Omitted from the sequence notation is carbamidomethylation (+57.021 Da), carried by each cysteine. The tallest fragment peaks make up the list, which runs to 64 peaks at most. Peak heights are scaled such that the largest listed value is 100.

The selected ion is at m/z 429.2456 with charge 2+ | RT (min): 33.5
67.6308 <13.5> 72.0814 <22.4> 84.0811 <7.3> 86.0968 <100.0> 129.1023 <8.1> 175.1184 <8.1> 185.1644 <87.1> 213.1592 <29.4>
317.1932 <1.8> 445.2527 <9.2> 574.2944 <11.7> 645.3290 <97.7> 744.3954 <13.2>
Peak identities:
175.1184: y1
317.1932: y3
445.2527: y4
574.2944: y5
645.3290: y6
744.3954: y7
213.1592: b2
185.1644: a2
72.0814: imm. V
86.0968: imm. L/I
Best candidate: IVAEQAAR [possible]; LVAEQAAR [possible]
Mass alone cannot separate the I and L versions.

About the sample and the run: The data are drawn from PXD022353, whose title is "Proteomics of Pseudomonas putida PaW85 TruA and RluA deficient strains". The origin of the sample is Pseudomonas putida KT2440. The sample: strain: PaW85 (KT2440 isogenic); material: whole cells; genotype: truA deletion; medium: M9 glucose + casamino acids; time: mid-log phase. Proteins were digested with trypsin. MS used: LTQ Orbitrap XL.